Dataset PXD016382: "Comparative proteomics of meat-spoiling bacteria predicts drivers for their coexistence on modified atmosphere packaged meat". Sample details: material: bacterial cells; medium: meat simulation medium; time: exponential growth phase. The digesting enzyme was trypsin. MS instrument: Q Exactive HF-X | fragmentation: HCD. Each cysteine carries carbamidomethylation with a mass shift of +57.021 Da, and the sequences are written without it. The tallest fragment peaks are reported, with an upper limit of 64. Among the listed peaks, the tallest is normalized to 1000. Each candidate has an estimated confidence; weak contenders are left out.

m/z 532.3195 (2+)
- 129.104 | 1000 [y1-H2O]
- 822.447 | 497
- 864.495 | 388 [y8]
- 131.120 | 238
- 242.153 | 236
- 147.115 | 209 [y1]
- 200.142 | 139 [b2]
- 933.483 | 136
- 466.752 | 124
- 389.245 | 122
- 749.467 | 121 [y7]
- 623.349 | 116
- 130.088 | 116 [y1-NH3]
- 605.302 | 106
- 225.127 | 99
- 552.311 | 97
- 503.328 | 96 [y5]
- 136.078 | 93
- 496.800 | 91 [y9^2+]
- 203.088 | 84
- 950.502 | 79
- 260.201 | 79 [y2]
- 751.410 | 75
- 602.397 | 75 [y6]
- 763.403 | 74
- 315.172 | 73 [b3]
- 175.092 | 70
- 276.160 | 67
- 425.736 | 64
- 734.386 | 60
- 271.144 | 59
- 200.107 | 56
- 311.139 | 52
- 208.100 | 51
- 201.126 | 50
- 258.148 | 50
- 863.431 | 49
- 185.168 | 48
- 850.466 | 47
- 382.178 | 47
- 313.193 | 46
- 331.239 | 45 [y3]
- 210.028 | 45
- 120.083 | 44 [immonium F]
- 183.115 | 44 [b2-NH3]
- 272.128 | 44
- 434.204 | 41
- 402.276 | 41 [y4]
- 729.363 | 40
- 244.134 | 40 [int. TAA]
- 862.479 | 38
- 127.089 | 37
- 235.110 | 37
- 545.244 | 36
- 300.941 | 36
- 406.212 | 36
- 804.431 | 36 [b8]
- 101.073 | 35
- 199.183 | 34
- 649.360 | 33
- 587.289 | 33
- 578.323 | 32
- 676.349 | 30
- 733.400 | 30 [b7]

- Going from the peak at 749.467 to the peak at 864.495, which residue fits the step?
  The observed gap, 115.028, agrees with the residue mass of aspartate (D), 115.027.

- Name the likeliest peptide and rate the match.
  AKDFVTAAIK
Posterior probability: 99%
Probably mixed in: IQAQAYLEK, 2+, precursor 532.30. Ions: 242.153 [b2]; 276.160 [y2]; 313.193 [b3]; 389.245 [y3]; 552.311 [y4]; 623.349 [y5]; 751.410 [y6]; 822.447 [y7]; 950.502 [y8]